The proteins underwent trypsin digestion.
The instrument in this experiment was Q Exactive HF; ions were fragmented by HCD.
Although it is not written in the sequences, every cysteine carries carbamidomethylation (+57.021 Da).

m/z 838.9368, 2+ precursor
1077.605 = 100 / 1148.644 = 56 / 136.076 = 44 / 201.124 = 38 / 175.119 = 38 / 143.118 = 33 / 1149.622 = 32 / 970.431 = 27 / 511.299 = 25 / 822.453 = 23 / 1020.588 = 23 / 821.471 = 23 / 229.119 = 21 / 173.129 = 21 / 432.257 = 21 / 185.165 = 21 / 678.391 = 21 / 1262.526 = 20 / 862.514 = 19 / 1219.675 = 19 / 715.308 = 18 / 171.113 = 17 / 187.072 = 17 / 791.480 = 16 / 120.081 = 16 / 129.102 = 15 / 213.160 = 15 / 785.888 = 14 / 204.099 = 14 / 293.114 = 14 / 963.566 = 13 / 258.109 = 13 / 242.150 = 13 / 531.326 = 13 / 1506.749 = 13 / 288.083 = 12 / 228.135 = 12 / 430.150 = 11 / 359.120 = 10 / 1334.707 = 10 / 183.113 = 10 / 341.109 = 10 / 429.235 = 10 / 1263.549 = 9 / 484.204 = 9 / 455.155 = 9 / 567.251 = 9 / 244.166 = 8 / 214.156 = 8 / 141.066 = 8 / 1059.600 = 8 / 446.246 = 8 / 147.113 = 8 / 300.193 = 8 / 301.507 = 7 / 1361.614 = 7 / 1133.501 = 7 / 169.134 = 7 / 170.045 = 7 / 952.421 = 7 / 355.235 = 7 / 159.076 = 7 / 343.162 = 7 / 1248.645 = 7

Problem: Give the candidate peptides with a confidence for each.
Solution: AVGDDAAGGTALFVGTVR
Posterior probability: 0.99

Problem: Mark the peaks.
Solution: {"immonium F": 120.081, "int. GT-18": 141.066, "a2": 143.118, "int. GT": 159.076, "b2": 171.113, "int. TV-28": 173.129, "y1": 175.119, "int. TV-18": 183.113, "int. DA": 187.072, "int. TV": 201.124, "b3": 228.135, "int. DAA": 258.109, "int. GDD": 288.083, "b4": 343.162, "int. GDDA": 359.120, "y4": 432.257, "y5": 531.326, "y6": 678.391, "y7": 791.480, "y8": 862.514, "y9": 963.566, "y10": 1020.588, "y11-18": 1059.600, "y11": 1077.605, "y12": 1148.644, "y13": 1219.675, "y14": 1334.707, "y16": 1506.749}

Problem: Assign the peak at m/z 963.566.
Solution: At m/z 963.566: y9, corresponding to the last 9 residues (TALFVGTVR), charge 1+.

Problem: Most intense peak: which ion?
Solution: mz=1077.605; ion=y11; description=the last 11 residues (GGTALFVGTVR), charge 1+

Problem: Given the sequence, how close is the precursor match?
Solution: The theoretical m/z is 838.9338, which gives an error of +3.6 ppm.

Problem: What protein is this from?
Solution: Molybdenum cofactor biosynthesis protein MoaE (OGH68_24320, A0ABY6IBA7), residues 35 to 52.